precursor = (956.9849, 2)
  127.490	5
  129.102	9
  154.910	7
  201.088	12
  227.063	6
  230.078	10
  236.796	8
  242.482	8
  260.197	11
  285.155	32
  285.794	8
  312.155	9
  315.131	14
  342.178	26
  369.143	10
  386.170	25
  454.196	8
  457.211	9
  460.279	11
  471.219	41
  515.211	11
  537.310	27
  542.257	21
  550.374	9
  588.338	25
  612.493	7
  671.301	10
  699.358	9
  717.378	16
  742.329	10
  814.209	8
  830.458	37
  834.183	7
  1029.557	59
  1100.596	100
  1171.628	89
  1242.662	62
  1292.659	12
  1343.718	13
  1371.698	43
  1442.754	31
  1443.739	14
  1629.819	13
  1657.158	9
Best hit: [Carbamyl]-LQGEAEAAAAQLEQAELK
Confidence: 0.90
Elemental formula: C80H133N23O31
Monoisotopic mass: 1911.9538 Da
Precursor mass error: +0.8 ppm
Explained intensity: 77%
Bonds covered: 13 of 17
Protein match: Myosin heavy chain, non-muscle isoform X1 (LOC113492215, A0A7E5VAS2)
Protein positions: 1282-1299
Organism: Trichoplusia ni
Fragment matches:
mz,ion
260.197,y2+
460.279,y4+
588.338,y5+
717.378,y6+
830.458,y7+
1029.557,y9+
1100.596,y10+
1171.628,y11+
1242.662,y12+
1371.698,y13+
1442.754,y14+
285.155,b2+
342.178,b3+
471.219,b4+
542.257,b5+
671.301,b6+
742.329,b7+
699.358,y6-H2O+
454.196,b4-NH3+
129.102,a1+
201.088,EA internal
315.131,QGE internal
386.170,QGEA internal

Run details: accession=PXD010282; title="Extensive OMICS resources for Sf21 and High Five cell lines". The study's record names Spodoptera frugiperda and Trichoplusia ni. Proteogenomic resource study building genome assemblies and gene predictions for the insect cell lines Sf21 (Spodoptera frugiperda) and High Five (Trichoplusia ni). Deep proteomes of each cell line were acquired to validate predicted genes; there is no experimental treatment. Digestion protease: trypsin. The peak lists were processed by MaxQuant, which moves fragments of known charge to their 1+ m/z.